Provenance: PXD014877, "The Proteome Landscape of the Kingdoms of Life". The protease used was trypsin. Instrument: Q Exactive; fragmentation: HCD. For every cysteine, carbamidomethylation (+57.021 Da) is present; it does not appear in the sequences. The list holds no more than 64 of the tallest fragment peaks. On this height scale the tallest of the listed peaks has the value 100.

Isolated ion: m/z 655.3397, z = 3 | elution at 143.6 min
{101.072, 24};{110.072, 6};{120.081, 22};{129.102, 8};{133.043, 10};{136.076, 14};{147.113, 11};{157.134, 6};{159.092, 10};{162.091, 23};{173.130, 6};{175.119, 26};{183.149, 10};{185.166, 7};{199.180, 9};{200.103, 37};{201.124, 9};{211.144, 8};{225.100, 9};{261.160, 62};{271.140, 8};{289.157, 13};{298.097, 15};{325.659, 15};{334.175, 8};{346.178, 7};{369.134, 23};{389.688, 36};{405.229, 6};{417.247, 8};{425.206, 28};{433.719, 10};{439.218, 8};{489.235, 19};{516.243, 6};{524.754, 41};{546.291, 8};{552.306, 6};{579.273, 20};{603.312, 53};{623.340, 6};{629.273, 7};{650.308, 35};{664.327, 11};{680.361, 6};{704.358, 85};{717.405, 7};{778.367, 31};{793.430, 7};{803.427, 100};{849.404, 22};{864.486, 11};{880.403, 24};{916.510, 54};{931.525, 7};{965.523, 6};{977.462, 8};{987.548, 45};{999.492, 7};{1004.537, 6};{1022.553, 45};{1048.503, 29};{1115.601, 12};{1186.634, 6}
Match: CHAPLAQAQAIVTGELER
Estimated probability: 0.99
Modified residues: only the fixed ones
Chemical formula: C83H138N26O27S
Theoretical neutral mass: 1962.9945 Da
Bonds covered: 14 of 17
Neutral mass: 1962.997 Da
Order not shown by the fragments: C1-H2, P4-L5, L16-E17
Fragment ions:
{101.072, 24} [Imm-Q];{110.072, 6} [Imm-H];{120.081, 22} [?];{129.102, 8} [?];{133.043, 10} [a1];{136.076, 14} [?];{147.113, 11} [?];{157.134, 6} [?];{159.092, 10} [?];{162.091, 23} [?];{173.130, 6} [int(VT-CO)];{175.119, 26} [y1];{183.149, 10} [int(PL-CO)];{185.166, 7} [?];{199.180, 9} [?];{200.103, 37} [int(AQ)];{201.124, 9} [int(VT)];{211.144, 8} [int(PL)];{225.100, 9} [?];{261.160, 62} [?];{271.140, 8} [int(AQA)];{289.157, 13} [?];{298.097, 15} [b2];{325.659, 15} [b6++];{334.175, 8} [?];{346.178, 7} [?];{369.134, 23} [b3];{389.688, 36} [b7++];{405.229, 6} [?];{417.247, 8} [y3];{425.206, 28} [b8++];{433.719, 10} [?];{439.218, 8} [?];{489.235, 19} [b9++];{516.243, 6} [b10-NH3++];{524.754, 41} [b10++];{546.291, 8} [y4];{552.306, 6} [?];{579.273, 20} [b5];{603.312, 53} [y5];{623.340, 6} [?];{629.273, 7} [?];{650.308, 35} [b6];{664.327, 11} [?];{680.361, 6} [?];{704.358, 85} [y6];{717.405, 7} [?];{778.367, 31} [b7];{793.430, 7} [?];{803.427, 100} [y7];{849.404, 22} [b8];{864.486, 11} [?];{880.403, 24} [?];{916.510, 54} [y8];{931.525, 7} [?];{965.523, 6} [?];{977.462, 8} [b9];{987.548, 45} [y9];{999.492, 7} [?];{1004.537, 6} [?];{1022.553, 45} [?];{1048.503, 29} [b10];{1115.601, 12} [y10];{1186.634, 6} [y11]
Probable second peptide in the scan: SHFEQWGTLTDCVVMR/3 at m/z 655.97, with 225.100 b2 | 405.229 y3 | 629.273 b5 | 664.327 y5 | 880.403 y7